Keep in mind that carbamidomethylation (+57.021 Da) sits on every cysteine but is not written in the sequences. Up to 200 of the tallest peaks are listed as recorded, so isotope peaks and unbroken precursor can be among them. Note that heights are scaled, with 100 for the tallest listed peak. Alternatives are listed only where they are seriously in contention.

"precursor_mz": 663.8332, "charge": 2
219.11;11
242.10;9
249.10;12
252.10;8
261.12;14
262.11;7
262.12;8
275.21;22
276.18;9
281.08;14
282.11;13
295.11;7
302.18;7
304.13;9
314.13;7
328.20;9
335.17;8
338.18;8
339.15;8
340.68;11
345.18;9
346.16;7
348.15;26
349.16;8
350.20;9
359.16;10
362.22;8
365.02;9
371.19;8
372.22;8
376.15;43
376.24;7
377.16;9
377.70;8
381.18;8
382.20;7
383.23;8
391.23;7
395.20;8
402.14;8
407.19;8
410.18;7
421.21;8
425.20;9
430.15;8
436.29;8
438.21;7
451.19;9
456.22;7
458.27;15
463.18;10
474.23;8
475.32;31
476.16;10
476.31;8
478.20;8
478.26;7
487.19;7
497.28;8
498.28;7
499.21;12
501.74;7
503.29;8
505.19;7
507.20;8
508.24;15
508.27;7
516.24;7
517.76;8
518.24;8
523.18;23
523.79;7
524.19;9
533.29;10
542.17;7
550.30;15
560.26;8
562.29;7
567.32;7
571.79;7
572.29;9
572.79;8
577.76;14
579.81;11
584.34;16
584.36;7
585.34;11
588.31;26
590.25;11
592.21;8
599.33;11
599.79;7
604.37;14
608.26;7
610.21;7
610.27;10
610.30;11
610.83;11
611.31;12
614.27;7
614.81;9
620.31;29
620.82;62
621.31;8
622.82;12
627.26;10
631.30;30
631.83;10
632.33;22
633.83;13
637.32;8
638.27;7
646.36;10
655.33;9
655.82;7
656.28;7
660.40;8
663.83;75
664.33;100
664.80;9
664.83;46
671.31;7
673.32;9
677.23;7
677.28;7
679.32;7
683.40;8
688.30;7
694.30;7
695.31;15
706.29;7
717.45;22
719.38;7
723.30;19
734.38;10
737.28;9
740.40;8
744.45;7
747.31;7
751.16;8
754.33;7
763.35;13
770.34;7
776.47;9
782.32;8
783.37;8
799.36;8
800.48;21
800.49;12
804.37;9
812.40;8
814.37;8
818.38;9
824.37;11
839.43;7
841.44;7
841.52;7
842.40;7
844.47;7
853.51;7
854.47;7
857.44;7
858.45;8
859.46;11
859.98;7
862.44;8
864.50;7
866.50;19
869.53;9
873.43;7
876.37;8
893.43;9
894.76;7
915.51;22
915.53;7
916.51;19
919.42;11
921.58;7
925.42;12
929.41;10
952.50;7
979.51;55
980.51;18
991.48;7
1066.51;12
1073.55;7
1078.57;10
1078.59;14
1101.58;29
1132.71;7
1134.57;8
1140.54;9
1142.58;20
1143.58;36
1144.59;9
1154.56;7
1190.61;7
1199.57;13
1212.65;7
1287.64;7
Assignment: SPYDM(+15.99)LESIKK [very high]
Modifications: oxidation on M5
Chemical formula: C58H95N13O20S
Theoretical neutral mass: 1325.6537 Da
Precursor error: -1.4 ppm
Explained intensity: 26%
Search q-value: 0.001
Precursor neutral mass: 1325.652 Da
Specificity: one end was not made by the enzyme
Order not shown by the fragments: S8-I9
Interpreted peaks: 275.21 y2 | 348.15 b3 | 349.16 b3 M+1 | 463.18 b4 | 475.32 y4 | 571.79 y9++ | 572.29 y9++ M+1 | 572.79 y9++ M+2 | 588.31 y10-CH4SO++ | 592.21 b5-H2O | 604.37 y5 | 610.21 b5 | 611.31 y10-H2O++ | 620.31 y10++ | 631.83 p-CH4SO++ | 655.33 p-NH3++ | 663.83 p++ | 664.33 p++ M+1 | 664.83 p++ M+2 | 695.31 a6 | 717.45 y6 | 723.30 b6 | 979.51 y8 | 980.51 y8 M+1 | 1142.58 y9

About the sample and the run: Biological source: Mus musculus. The study asks how macrophage metabolism and proteome are reprogrammed in two mouse models of beta-globin disorders: Berkeley sickle cell mice (Berk-ss) and beta-thalassemia mice (Hbbth3/+). Both are compared with background C57BL6/J mice. Spleen macrophages, liver macrophages and peripheral blood mononuclear cells were profiled by metabolomics and proteomics. Sample conditions: material: spleen macrophages; health: beta-thalassemia; genotype: Hbbth3/+ (heterozygous beta1/beta2 globin deletion). Proteolysis was carried out with trypsin. Analysis was carried out on timsTOF Pro 2.